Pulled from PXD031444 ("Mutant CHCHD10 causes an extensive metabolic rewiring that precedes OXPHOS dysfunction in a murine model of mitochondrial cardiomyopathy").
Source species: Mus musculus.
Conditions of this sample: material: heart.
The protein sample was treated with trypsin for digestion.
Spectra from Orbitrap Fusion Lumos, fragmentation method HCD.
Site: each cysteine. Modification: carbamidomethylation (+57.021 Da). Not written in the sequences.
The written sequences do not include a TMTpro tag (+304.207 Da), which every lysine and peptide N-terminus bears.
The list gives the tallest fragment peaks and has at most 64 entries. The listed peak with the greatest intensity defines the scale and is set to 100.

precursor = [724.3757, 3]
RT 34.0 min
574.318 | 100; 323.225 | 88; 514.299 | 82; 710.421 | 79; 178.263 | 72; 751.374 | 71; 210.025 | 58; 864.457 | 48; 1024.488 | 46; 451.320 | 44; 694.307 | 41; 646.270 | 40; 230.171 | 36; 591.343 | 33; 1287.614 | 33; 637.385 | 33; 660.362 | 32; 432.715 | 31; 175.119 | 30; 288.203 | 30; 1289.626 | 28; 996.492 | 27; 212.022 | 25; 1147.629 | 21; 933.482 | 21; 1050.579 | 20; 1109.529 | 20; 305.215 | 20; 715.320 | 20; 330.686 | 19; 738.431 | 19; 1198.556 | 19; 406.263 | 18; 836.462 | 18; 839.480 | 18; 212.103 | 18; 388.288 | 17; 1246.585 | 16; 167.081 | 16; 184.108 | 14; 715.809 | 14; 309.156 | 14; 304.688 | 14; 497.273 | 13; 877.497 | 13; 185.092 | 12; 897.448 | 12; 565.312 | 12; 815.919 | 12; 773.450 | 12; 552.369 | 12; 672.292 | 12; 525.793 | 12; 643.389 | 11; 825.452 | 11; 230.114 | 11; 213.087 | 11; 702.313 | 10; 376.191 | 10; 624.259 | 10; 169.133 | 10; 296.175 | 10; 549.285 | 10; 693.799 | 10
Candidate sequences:
1. TGQCICPPNTTGEK - almost certain, 99%
Monoisotopic mass: 2170.1008 Da
Explained intensity: 34%
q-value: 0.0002
Protein match: Laminin subunit alpha-2 (Lama2, Q60675)
Position in protein: 1023-1036
Organism: Mus musculus
Precursor neutral mass: 2170.105 Da
Matched peaks:
tag ion: 305.22
int(PPN): 309.16
b1: 406.26
y1: 451.32
y7^2+: 525.79
y8-18^2+: 565.31
y8^2+: 574.32
b3: 591.34
y3: 637.39
y4: 738.43
b4: 751.37
a5: 836.46
y5: 839.48
b5: 864.46
a6: 996.49
b6: 1024.49
y7: 1050.58
y8: 1147.63